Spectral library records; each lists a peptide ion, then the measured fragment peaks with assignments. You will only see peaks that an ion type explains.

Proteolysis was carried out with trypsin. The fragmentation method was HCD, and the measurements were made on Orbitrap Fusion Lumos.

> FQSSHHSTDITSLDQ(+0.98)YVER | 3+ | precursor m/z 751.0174
120.08, 999 [imm(F)]
136.08, 179 [imm(Y)]
161.09, 50 [internal ST-CO]
171.08, 80 [internal ST-H2O]
173.13, 184 [internal SL-CO]
175.12, 375 [y1+]
189.09, 67 [internal ST]
197.13, 44 [internal IT-H2O]
201.12, 152 [internal SL]
215.14, 58 [internal IT]
217.08, 68 [internal TD]
225.10, 72 [internal SH]
229.12, 85 [internal DI]
245.08, 102 [internal DQ(+0.98)]
259.11, 160 [b2-NH3+]
276.14, 326 [b2+]
287.14, 67 [y2-NH3+]
304.16, 110 [y2+]
312.13, 82 [internal SSH]
312.16, 96 [internal TDI-H2O]
330.17, 72 [internal TDI]
363.17, 45 [b3+]
386.20, 45 [y3-NH3+]
403.23, 138 [y3+]
408.14, 64 [internal DQ(+0.98)Y]
441.17, 97 [internal HSTD]
449.19, 100 [internal SSHH]
505.21, 108 [b9-H2O++]
514.22, 654 [b9++]
559.27, 43 [a5+]
566.30, 356 [y4+]
570.76, 86 [b10++]
587.26, 81 [b5+]
612.28, 109 [b11-H2O++]
655.79, 59 [b12-H2O++]
677.33, 109 [y5-H2O+]
695.34, 565 [y5+]
724.32, 132 [b6+]
792.35, 42 [y6-H2O+]
793.34, 60 [b7-H2O+]
810.37, 889 [y6+]
912.40, 45 [b8+]
923.45, 396 [y7+]
988.46, 63 [y17++]
1009.41, 50 [b9-H2O+]
1010.48, 731 [y8+]
1027.43, 460 [b9+]
1093.52, 47 [y9-H2O+]
1111.53, 583 [y9+]
1140.51, 101 [b10+]
1224.62, 97 [y10+]
1339.65, 63 [y11+]
1440.69, 65 [y12+]
1527.72, 101 [y13+]
Confidence in the match: high, 98%